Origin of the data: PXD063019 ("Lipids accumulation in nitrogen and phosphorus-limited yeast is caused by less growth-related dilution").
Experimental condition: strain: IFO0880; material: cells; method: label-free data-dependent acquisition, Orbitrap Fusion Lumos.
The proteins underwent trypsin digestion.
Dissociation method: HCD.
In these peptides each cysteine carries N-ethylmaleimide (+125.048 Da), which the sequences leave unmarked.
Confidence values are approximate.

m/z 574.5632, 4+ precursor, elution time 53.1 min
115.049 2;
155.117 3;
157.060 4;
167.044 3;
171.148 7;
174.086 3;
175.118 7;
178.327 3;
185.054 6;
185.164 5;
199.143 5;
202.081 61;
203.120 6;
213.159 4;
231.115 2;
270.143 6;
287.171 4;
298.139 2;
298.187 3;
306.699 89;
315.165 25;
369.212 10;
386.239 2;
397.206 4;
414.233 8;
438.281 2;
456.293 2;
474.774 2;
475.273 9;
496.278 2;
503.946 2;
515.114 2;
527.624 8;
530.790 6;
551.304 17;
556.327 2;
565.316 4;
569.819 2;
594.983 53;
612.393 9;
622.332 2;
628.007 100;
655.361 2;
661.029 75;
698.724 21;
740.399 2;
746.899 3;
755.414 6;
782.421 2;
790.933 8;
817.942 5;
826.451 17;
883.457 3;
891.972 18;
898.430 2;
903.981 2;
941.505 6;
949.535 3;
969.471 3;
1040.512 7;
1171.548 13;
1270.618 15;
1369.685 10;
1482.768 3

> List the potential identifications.
SNIVVMAATNRPNSIDPALRR (99%)

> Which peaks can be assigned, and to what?
171.148 int(VV-CO), 174.086 a2+, 175.118 y1+, 185.054 b2-NH3+, 185.164 int(IV-CO), 199.143 int(VV), 202.081 b2+, 203.120 int(VM-CO), 213.159 int(IV), 231.115 int(VM), 287.171 a3+, 298.139 b3-NH3+, 298.187 y5-NH3++, 306.699 y5++, 315.165 b3+, 386.239 a4+, 397.206 b4-NH3+, 414.233 b4+, 438.281 int(PALR), 496.278 b5-NH3+, 503.946 y13+++, 527.624 y14+++, 551.304 y15+++, 569.819 y10++, 594.983 y16+++, 612.393 y5+, 628.007 y17+++, 661.029 y18+++, 698.724 y19+++, 746.899 y13-NH3++, 755.414 y13++, 782.421 y14-NH3++, 790.933 y14++, 817.942 y15-NH3++, 826.451 y15++, 883.457 y16-NH3++, 891.972 y16++, 941.505 y17++

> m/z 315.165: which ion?
m/z 315.165 is due to b3+, that is, the first 3 residues (SNI), charge 1+.

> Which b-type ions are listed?
b2, b3 and b4.